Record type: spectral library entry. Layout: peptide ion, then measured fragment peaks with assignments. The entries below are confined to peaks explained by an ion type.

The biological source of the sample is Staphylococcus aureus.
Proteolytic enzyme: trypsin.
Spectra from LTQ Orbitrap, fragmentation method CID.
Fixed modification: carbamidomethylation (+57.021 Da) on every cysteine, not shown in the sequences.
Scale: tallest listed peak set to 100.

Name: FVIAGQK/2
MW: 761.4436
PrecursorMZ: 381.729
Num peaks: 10
120.081 3 immonium F
219.149 40 a2
247.144 35 b2
332.194 5 y3
360.229 5 b3
373.216 2 parent-NH3^2
403.230 11 y4
431.266 3 b4
516.315 100 y5
615.383 2 y6
Chance of being right: 95%

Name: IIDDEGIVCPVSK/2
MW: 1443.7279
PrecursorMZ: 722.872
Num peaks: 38
227.175 3 b2
234.145 4 y2
342.203 3 b3
344.145 1 internal IDD
360.104 2 internal DDE
412.255 1 y4-H2O
415.183 2 internal DEGI
430.266 31 y4
457.230 5 b4
473.188 7 internal IDDE
558.277 3 a5
568.262 3 b5-H2O
572.286 3 y5-H2O
573.272 3 y5-NH3
586.272 12 b5
590.297 76 y5
625.283 5 b6-H2O
643.294 18 b6
666.330 3 y12^2
689.365 100 y6
713.866 11 parent-H2O^2
728.382 3 a7
738.368 9 b7-H2O
756.378 35 b7
802.450 14 y7
827.451 3 a8
837.435 8 b8-H2O
855.446 40 b8
859.471 50 y8
987.483 1 a9
988.513 13 y9
997.467 5 b9-H2O
1015.477 25 b9
1103.540 11 y10
1200.556 2 y11-H2O
1211.598 12 b11
1218.568 57 y11
1298.631 5 b12
Chance of being right: 99%